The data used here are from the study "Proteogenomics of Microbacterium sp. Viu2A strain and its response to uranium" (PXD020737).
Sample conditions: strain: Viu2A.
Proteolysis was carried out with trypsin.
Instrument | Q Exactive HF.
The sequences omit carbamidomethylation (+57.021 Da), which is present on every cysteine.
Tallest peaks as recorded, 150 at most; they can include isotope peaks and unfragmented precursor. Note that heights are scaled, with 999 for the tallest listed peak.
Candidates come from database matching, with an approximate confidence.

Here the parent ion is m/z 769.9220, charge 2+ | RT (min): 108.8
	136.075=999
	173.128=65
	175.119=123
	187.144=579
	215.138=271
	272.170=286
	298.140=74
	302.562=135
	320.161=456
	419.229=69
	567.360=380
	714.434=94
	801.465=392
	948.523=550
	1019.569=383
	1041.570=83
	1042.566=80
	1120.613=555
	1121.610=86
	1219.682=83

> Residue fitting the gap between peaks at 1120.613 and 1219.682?
That is a gap of 99.069, so it matches valine (V) (residue mass 99.068).

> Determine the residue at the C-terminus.
Arginine [R].

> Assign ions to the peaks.
175.119 y1
272.170 y2
567.360 y5
714.434 y6
801.465 y7
948.523 y8
1019.569 y9
1120.613 y10
1219.682 y11
320.161 b3
419.229 b4
136.075 immonium Y
1121.610 y10+i

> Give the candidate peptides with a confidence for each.
GVYVTAFSFPVVPR [almost certain, 99%]

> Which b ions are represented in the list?
b3 and b4.

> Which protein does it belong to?
2-amino-3-ketobutyrate coenzyme A ligase (kbl, A0AAD3X5W5, Microbacterium maritypicum), residues 346 to 359 (other genes whose proteins hold it: 2).